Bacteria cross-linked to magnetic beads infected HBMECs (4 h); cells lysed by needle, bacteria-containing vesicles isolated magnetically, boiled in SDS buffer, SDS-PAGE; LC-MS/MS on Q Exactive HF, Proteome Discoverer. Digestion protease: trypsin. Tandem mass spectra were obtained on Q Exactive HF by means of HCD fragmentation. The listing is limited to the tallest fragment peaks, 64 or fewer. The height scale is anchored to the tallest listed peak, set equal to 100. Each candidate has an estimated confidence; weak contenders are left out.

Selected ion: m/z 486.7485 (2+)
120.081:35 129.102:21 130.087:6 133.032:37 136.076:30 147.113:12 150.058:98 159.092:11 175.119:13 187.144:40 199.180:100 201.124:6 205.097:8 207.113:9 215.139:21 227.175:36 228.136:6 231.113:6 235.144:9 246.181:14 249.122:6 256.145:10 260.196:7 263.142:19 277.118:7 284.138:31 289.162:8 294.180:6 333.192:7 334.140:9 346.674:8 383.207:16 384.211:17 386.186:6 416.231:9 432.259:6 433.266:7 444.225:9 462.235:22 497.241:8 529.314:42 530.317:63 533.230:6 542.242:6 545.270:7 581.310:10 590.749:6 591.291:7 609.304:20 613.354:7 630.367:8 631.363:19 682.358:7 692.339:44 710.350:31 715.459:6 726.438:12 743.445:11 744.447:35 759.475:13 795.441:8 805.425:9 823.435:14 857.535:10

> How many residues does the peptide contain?
8 residues in total.

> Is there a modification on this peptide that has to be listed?
Negative.

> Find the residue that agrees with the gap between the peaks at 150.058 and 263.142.
The residue mass of leucine or isoleucine (L/I) is 113.084, which matches the gap of 113.084.

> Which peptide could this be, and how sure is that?
KGFEFTLM (99%)

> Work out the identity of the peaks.
y(1)+ +M = 150.058, y(2)+ +L = 263.142, b(3)+ +KGF = 333.192, b(4)+ +E = 462.235, b(5)+ +F = 609.304, b(6)+ +T = 710.350, b(7)+ +L = 823.435, b(4)-H2O+ = 444.225, b(5)-H2O+ = 591.291, b(6)-H2O+ = 692.339, b(6)-H2O++ = 346.674, b(7)-H2O+ = 805.425, a(5)+ = 581.310, a(6)+ = 682.358, a(7)+ = 795.441, int GFE = 334.140, immonium F = 120.081